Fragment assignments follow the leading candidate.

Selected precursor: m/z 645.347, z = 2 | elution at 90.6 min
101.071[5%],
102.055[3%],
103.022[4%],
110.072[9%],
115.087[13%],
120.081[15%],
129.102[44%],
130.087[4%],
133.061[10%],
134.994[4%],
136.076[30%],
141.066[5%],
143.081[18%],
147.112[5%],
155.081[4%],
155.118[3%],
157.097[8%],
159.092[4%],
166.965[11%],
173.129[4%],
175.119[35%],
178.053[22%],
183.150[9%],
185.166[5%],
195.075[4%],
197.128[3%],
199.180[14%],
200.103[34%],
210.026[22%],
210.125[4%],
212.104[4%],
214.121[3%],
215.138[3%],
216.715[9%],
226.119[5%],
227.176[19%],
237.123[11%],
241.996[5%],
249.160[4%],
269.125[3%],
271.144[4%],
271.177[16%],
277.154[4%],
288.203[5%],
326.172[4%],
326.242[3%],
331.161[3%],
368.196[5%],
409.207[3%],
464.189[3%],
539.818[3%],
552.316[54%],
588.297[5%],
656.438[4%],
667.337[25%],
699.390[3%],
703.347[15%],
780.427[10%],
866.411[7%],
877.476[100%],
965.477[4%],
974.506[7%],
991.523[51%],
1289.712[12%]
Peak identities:
175.119 → y1 +R
288.203 → y2 +I
552.316 → y4 +TY
667.337 → y5 +D
780.427 → y6 +I
877.476 → y7 +P
991.523 → y8 +N
143.081 → b2 +AA
200.103 → b3 +G
271.177 → y2-NH3
974.506 → y8-NH3
115.087 → a2
129.102 → GV-CO internal
157.097 → GV internal
212.104 → NP internal
249.160 → YI-CO internal
277.154 → YI internal
326.172 → PID internal
368.196 → GVNP internal
136.076 → imm. Y
Possible identities:
* AAGVNPIDTYIR - 0.99
Modified residues: none | Molecular formula: C57H92N16O18 | Calculated mass: 1288.6776 Da | Share of listed intensity explained: 61% | Bonds covered: 9 of 11 | Neutral mass: 1288.679 Da | Residues whose order the peaks leave open: T9-Y10

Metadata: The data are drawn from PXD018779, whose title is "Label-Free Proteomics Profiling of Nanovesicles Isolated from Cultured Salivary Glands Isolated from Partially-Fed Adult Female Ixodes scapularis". The analysed material came from Ixodes scapularis. The sample: material: salivary gland extracellular vesicles; time: partially fed adult female, 24 hours ex vivo culture; medium: L15C300 vesicle-free medium; extract: sucrose gradient vesicle fraction. The digestion used trypsin. MS instrument: Q Exactive HF.